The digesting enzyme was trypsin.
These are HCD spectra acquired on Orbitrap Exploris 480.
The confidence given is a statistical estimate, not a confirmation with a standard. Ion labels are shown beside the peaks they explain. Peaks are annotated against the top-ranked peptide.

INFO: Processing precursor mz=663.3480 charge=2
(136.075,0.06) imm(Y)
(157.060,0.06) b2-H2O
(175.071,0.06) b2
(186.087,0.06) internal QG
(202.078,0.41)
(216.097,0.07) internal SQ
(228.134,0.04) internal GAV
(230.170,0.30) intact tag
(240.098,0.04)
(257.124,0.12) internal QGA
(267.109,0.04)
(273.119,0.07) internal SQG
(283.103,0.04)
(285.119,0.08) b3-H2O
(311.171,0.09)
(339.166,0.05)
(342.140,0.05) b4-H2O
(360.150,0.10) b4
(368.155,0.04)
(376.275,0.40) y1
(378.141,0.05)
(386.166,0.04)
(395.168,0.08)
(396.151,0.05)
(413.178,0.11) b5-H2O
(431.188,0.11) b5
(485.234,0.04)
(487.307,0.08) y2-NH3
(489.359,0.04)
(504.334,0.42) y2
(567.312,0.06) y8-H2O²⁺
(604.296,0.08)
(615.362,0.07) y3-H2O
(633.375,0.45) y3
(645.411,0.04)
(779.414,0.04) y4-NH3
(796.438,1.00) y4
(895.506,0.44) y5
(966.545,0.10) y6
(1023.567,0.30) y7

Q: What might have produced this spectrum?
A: SSQGAVYEQK[+229.1629]
Match probability: 99%

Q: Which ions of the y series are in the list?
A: y1, y2, y3, y4, y5, y6 and y7.

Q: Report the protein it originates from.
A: Protein translocase subunit SecA (secA, A0A0N0ZUG3, Chryseobacterium indologenes), residues 979 to 988 (not unique: other genes encoding it, 1).

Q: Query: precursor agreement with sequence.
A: The mass error is -0.9 ppm, as the calculated m/z is 663.3486.

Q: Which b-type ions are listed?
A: b2, b4 and b5.